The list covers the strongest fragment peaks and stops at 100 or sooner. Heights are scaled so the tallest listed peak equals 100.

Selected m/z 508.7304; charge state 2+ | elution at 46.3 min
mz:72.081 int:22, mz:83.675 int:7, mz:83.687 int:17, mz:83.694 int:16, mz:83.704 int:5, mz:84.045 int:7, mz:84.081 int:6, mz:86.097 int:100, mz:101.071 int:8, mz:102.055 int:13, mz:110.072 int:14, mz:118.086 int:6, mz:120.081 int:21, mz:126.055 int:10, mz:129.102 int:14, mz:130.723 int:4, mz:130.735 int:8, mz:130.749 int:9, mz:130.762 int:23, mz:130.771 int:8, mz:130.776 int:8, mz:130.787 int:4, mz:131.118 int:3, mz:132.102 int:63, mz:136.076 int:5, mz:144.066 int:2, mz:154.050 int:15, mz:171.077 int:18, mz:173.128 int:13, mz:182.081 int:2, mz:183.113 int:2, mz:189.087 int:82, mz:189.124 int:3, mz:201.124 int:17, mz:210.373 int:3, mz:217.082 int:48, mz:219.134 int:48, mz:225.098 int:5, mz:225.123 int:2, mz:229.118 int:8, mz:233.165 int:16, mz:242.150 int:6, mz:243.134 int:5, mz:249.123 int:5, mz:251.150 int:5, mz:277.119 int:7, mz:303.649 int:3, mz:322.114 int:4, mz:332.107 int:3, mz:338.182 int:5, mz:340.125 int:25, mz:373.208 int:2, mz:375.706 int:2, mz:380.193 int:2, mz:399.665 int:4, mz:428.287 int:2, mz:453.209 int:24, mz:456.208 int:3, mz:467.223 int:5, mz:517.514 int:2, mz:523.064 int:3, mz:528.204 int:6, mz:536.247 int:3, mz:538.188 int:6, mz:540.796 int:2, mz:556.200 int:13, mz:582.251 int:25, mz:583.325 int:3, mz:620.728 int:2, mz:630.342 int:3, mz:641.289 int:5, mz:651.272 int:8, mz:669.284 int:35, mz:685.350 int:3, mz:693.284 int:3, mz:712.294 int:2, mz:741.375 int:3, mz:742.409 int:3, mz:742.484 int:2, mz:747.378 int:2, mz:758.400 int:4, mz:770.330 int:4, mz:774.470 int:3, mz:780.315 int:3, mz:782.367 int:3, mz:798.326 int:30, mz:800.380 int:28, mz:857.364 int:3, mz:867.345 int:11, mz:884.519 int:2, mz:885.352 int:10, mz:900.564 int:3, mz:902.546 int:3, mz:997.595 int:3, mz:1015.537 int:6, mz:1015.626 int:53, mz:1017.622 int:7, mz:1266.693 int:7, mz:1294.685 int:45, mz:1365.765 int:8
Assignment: SEDSHLESL (prob. 99%)
Formula: C41H65N11O19
Precursor error: +0.4 ppm
Bond coverage: 6 of 8
Residues the ladder does not order: S1-E2, S4-H5
Assigned peaks: [(132.102, "y1"), (219.134, "y2"), (685.350, "y6"), (800.380, "y7"), (217.082, "b2"), (332.107, "b3"), (556.200, "b5"), (669.284, "b6"), (798.326, "b7"), (399.665, "b7++"), (885.352, "b8"), (201.124, "y2-H2O"), (782.367, "y7-H2O"), (456.208, "y8-H2O++"), (538.188, "b5-H2O"), (651.272, "b6-H2O"), (780.315, "b7-H2O"), (867.345, "b8-H2O"), (189.087, "a2"), (528.204, "a5"), (641.289, "a6"), (770.330, "a7"), (857.364, "a8"), (225.098, "internal SH"), (225.123, "internal LE-H2O"), (243.134, "internal LE"), (251.150, "internal HL"), (322.114, "internal DSH-H2O"), (338.182, "internal SHL"), (340.125, "internal DSH"), (380.193, "internal HLE"), (453.209, "internal DSHL"), (467.223, "internal SHLE"), (84.045, "imm E-H2O"), (86.097, "imm L/I"), (102.055, "imm E"), (110.072, "imm H")]

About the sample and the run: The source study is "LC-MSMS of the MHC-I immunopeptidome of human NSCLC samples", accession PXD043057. Source species: Homo sapiens. The sample: material: lung tumor tissue; clinical group: non-small cell lung carcinoma; extract: MHC class I immunoprecipitation (W6/32), eluted peptides. The peptides went into the measurement without being digested by a protease. Instrument: orbitrap.